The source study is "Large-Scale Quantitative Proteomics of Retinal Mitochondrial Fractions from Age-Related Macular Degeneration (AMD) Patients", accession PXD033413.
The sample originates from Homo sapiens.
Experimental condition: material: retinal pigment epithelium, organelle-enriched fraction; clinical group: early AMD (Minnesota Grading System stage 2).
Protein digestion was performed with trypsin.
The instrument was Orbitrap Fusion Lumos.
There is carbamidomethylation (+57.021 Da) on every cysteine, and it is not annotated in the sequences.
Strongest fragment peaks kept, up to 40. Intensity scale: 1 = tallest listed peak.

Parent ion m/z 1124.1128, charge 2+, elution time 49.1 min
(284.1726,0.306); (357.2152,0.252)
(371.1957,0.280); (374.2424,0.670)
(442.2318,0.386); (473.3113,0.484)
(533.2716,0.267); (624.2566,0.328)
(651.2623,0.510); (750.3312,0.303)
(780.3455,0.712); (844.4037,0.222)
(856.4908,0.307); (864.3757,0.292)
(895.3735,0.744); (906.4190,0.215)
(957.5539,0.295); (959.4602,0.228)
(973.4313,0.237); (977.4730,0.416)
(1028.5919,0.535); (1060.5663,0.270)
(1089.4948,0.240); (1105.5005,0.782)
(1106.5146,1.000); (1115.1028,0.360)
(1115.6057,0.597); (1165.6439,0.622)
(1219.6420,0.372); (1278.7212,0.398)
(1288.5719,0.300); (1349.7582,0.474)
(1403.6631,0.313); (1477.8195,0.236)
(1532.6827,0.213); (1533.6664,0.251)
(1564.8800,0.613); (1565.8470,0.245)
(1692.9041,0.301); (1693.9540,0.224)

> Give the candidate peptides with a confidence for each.
AAVEALQSQALHATSQQPLRK
Confidence: 0.99
Other contenders: nothing close

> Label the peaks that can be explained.
371.1957 = b4 | 442.2318 = b5 | 856.4908 = y7 | 957.5539 = y8 | 1028.5919 = y9 | 1115.1028 = precursor-H2O(2+) | 1115.6057 = precursor-NH3(2+) | 1165.6439 = y10 | 1219.6420 = b12 | 1278.7212 = y11 | 1349.7582 = y12 | 1477.8195 = y13 | 1564.8800 = y14 | 1692.9041 = y15

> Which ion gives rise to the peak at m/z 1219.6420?
The ion at m/z 1219.6420 is b12, corresponding to the first 12 residues (AAVEALQSQALH), charge 1+.

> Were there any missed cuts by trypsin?
Yes, 1; the enzyme did not cut after R20.